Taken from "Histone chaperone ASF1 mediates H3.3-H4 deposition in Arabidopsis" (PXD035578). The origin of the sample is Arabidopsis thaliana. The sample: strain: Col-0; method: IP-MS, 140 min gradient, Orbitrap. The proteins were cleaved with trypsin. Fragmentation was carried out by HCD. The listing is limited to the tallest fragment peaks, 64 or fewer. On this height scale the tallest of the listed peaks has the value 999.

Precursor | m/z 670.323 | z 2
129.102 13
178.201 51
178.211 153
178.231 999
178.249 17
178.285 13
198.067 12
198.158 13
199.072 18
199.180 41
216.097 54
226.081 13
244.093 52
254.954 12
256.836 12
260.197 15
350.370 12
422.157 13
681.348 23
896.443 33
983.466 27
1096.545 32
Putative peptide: NELSSQYEEIK
How sure: 0.99
Elemental formula: C57H90N14O23 | Cleavages seen: 5 of 10 | Measured neutral mass: 1338.631 Da | Order not shown by the fragments: N1-E2, S5-Q6, Y7-E9, I10-K11
What each peak is: 129.10 y1-H2O, 216.10 a2, 226.08 b2-H2O, 244.09 b2, 260.20 y2, 681.35 y5, 896.44 y7, 983.47 y8, 1096.55 y9